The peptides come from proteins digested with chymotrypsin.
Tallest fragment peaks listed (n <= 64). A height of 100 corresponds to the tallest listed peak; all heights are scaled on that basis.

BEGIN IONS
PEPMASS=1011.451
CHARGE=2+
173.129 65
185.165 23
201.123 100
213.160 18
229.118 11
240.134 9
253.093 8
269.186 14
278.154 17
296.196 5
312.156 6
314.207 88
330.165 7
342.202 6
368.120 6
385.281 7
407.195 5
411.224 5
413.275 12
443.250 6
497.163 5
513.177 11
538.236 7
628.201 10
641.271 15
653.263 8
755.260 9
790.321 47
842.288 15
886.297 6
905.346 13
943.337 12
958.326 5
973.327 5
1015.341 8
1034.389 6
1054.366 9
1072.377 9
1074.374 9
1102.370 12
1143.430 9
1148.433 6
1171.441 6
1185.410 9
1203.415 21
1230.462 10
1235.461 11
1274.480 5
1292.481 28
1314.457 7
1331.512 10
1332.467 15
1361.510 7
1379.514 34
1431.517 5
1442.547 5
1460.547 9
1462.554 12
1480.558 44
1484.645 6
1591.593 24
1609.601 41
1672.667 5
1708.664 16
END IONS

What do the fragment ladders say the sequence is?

Converting the precursor at m/z 1011.451 (2+) to neutral mass gives 2020.887 Da.

From a start of water plus a proton (19.018), the y ions read from the C-terminal end:
y2 278.154: +259.136 = a gap (could be K + M, in either order)
y3 407.195: +129.041 = E
y4 538.236: +131.041 = M
y5 653.263: +115.027 = D
y6 790.321: +137.058 = H
y7 905.346: +115.025 = D
y8 1034.389: +129.043 = E
y9 1148.433: +114.044 = N
y10 1235.461: +87.028 = S
y11 1292.481: +57.020 = G
y12 1379.514: +87.033 = S
y13 1480.558: +101.044 = T
y14 1609.601: +129.043 = E
y15 1708.664: +99.063 = V
Taking the last y ion from MH+ leaves 313.23 = an unresolved gap

Here is the b series, read from the N-terminus and starting from a proton (1.007):
b2 201.123: +200.116 = a gap (could be L/I + S, or T + V, in either order)
b3 314.207: +113.084 = L/I
b4 413.275: +99.068 = V
b(n) 1484.645: +1071.370 = an unresolved gap

From these steps alone: [200.116 Da]LVETSGSNEDHDME[259.136 Da]. L is written for L/I.

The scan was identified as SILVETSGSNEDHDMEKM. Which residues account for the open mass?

- SI: calculated 200.116, observed 200.116
- KM: calculated 259.135, observed 259.136
Peptide mass: 2020.872 Da (calculated).

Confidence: 0.90
What each peak is:
201.12,b2
314.21,b3
173.13,a2
790.32,y6
1480.56,y13
1609.60,y14
1379.51,y12
1292.48,y11
1591.59,y14-H2O
185.17,internal-LV-CO
213.16,internal-LV
278.15,y2
1708.66,y15
905.35,y7
1462.55,y13-H2O
413.28,b4
229.12,internal-VE
1235.46,y10
513.18,internal-HDME
253.09,internal-DH
653.26,y5
385.28,a4
538.24,y4
1361.51,y12-H2O
330.17,internal-VET
312.16,internal-VET-H2O
368.12,internal-DHD
1034.39,y8
443.25,internal-LVET
342.20,internal-LVE
1148.43,y9
1484.65,b14
407.20,y3
296.20,b3-H2O
1274.48,y11-H2O
497.16,internal-EDHD